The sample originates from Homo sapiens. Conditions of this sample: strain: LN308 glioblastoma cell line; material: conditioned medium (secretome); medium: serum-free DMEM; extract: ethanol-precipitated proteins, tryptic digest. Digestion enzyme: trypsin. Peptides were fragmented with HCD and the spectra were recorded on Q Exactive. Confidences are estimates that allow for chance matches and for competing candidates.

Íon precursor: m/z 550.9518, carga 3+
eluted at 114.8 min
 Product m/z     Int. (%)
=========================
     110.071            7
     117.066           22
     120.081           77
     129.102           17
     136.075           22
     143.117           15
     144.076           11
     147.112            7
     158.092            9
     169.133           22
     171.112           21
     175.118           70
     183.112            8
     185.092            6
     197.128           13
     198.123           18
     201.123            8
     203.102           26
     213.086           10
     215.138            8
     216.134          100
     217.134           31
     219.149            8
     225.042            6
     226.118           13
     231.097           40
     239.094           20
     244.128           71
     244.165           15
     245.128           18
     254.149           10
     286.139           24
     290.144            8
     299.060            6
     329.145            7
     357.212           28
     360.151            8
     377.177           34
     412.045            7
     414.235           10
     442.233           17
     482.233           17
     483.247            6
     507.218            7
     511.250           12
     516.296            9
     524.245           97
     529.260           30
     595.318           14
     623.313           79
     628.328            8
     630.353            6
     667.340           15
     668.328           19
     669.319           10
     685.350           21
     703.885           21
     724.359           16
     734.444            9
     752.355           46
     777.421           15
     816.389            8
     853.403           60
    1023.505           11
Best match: (cam)-SVLGDVGITEVFSDR (likely)
Precursor neutral mass: 1649.834 Da
Explained peaks: 175.12 (y1) | 290.14 (y2) | 377.18 (y3) | 524.25 (y4) | 623.31 (y5) | 752.36 (y6) | 853.40 (y7) | 1023.51 (y9) | 244.13 (b2) | 357.21 (b3) | 414.24 (b4) | 529.26 (b5) | 628.33 (b6) | 685.35 (b7) | 158.09 (y1-NH3) | 360.15 (y3-NH3) | 507.22 (y4-NH3) | 226.12 (b2-H2O) | 511.25 (b5-H2O) | 667.34 (b7-H2O) | 117.07 (a1) | 216.13 (a2) | 143.12 (internal LG-CO) | 171.11 (internal LG) | 197.13 (internal IT-H2O) | 203.10 (internal TE-CO) | 213.09 (internal TE-H2O) | 215.14 (internal IT) | 231.10 (internal TE) | 286.14 (internal LGD) | 329.15 (internal GDVG) | 120.08 (imm(F))